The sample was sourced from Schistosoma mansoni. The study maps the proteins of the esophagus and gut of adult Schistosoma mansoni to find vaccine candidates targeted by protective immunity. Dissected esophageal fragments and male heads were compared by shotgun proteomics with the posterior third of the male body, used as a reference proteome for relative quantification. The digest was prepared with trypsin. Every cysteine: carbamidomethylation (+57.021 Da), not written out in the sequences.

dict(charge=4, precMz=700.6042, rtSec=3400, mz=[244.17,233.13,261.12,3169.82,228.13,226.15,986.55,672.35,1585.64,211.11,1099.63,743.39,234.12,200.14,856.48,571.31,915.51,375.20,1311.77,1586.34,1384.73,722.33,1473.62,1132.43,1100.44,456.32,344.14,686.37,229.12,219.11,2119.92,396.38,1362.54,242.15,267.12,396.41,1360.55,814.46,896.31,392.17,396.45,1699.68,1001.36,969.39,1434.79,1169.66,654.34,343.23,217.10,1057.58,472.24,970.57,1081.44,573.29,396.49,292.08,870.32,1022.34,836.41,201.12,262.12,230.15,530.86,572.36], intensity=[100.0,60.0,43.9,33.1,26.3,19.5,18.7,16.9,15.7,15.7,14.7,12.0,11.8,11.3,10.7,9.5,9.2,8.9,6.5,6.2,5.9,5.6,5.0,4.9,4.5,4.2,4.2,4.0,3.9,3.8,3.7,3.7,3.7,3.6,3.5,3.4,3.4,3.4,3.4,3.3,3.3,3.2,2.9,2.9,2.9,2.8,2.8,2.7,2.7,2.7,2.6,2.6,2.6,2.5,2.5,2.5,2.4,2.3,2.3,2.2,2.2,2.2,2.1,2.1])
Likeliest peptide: INPYMCSPCHVEVILATKDDIVPK (probable)
Modified residues: only the fixed ones | Elemental formula: C123H199N31O37S3 | Explained intensity: 42% | Bonds covered: 10 of 23 | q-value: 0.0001 | Precursor neutral mass: 2798.388 Da
Fragment matches:
| m/z | ion |
|---|---|
| 244.17 | y2+ |
| 343.23 | y3+ |
| 456.32 | y4+ |
| 686.37 | y6+ |
| 814.46 | y7+ |
| 915.51 | y8+ |
| 986.55 | y9+ |
| 1099.63 | y10+ |
| 1311.77 | y12+ |
| 228.13 | b2+ |
| 226.15 | y2-H2O+ |
| 211.11 | b2-NH3+ |
| 200.14 | a2+ |
| 344.14 | int(DDI) |
| 392.17 | int(PYM) |
| 472.24 | int(KDDI) |
| 722.33 | int(PCHVEV) |